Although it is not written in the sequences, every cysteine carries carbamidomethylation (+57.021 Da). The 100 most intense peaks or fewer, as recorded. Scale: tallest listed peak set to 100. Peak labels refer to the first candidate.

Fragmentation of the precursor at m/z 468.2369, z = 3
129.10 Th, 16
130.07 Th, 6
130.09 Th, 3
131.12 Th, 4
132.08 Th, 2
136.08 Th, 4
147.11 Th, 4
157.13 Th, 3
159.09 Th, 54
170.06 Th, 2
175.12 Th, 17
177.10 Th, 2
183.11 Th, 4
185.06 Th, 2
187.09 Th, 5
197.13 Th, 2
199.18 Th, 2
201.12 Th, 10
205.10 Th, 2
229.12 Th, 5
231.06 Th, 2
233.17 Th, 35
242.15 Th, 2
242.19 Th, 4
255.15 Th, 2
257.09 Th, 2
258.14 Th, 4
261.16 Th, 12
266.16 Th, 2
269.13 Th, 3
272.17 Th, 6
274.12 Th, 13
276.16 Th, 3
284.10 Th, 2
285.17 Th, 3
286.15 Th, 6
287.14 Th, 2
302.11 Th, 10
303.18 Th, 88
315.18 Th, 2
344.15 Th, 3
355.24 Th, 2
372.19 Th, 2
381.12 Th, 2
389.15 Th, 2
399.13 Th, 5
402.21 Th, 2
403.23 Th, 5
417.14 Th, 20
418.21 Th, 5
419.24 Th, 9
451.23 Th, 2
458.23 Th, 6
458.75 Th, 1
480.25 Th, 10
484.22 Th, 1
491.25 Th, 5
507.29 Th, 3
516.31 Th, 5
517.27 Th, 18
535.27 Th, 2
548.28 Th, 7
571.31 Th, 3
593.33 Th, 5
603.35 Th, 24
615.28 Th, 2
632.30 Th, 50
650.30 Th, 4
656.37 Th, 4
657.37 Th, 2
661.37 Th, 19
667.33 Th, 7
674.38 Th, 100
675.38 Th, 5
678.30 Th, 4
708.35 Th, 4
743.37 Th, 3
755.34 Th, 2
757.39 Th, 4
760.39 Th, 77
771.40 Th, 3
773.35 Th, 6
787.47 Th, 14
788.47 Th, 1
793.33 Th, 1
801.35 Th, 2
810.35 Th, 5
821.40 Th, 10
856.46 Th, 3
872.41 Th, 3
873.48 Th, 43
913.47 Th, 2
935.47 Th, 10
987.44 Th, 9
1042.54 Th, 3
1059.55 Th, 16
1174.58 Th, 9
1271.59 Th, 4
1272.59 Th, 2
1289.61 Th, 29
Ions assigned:
m/z 175.12: y_1
m/z 303.18: y_2
m/z 418.21: y_3
m/z 517.27: y_4
m/z 632.30: y_5
m/z 760.39: y_6
m/z 873.48: y_7
m/z 1059.55: y_8
m/z 1174.58: y_9
m/z 1289.61: y_10
m/z 229.12: b_2
m/z 344.15: b_3
m/z 771.40: b_6
m/z 285.17: y_2-H2O
m/z 286.15: y_2-NH3
m/z 615.28: y_5-NH3
m/z 743.37: y_6-NH3
m/z 372.19: y_6-NH3^2
m/z 856.46: y_7-NH3
m/z 1042.54: y_8-NH3
m/z 1271.59: y_10-H2O
m/z 201.12: a_2
m/z 231.06: int(DD)
m/z 242.19: int(LK)
m/z 274.12: int(DW-CO)
m/z 302.11: int(DW)
m/z 417.14: int(DDW)
m/z 458.23: int(KDVD)
m/z 159.09: Imm-W
m/z 1272.59: y_10-H2O isotope
Match: IDDWLKDVDQR
How sure: near certain
Modified residues: none; Elemental formula: C61H95N17O21; Precursor error: +0.0 ppm; Matched intensity: 53%; Bond coverage: 10 of 10; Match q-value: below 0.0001; Neutral mass: 1401.689 Da; Order taken from the database: none
Probable co-eluting peptide: FLASLVER (2+, m/z 467.77): b_2 261.16, y_3 403.23, y_4 516.31, y_5 603.35, y_6 674.38, y_7 787.47

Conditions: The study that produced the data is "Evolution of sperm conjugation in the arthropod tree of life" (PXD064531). Spermatostyles microdissected from seminal vesicles, sperm removed, solubilised in Laemmli buffer, separated by SDS-PAGE into 4 slices, in-gel trypsin digestion; nanoLC C18 90 min gradient on Orbitrap Fusion Lumos, data-dependent top-20 CID MS/MS. Experimental condition: organism: Cuerna striata; material: spermatostyles (pooled from several males); extract: SDS-PAGE gel slice, in-gel tryptic digest; fraction: gel slice 2. Protease used: trypsin. The measurements were made on Orbitrap Fusion Lumos.